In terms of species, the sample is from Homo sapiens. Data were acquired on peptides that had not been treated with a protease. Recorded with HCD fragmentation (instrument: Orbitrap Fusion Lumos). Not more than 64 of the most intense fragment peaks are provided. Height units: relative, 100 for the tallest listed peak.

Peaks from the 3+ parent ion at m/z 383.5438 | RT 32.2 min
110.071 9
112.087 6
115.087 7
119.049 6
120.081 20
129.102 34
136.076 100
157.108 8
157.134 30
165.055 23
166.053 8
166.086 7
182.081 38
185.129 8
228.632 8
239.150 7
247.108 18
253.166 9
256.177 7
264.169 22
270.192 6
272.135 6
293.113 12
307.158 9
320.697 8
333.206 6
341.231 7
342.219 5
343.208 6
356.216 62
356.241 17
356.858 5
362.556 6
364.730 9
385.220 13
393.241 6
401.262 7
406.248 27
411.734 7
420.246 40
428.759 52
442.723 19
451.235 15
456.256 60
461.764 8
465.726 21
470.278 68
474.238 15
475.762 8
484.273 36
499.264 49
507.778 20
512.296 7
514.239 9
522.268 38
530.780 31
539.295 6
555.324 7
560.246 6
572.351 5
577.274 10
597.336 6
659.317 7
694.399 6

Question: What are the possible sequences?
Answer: ALRDVRQQY, probability 0.99

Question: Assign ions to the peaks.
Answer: imm. R-NH3 112.087; imm. Y 136.076; a2 157.134; y1 182.081; b2 185.129; b4++ 228.632; int(VR) 256.177; int(LR) 270.192; int(RD) 272.135; y2-NH3 293.113; b3 341.231; b6++ 356.216; int(LRD) 385.220; b7-NH3++ 411.734; b7++ 420.246; b4 456.256; y7-NH3++ 474.238; b8-NH3++ 475.762; b8++ 484.273; int(DVRQ) 499.264; int(VRQQ) 512.296; y8-NH3++ 530.780; y8++ 539.295; b5 555.324; y4-NH3 577.274; b6-NH3 694.399

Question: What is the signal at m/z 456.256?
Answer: The peak at m/z 456.256 is the ion b4, which here means the first 4 residues (ALRD), charge 1+.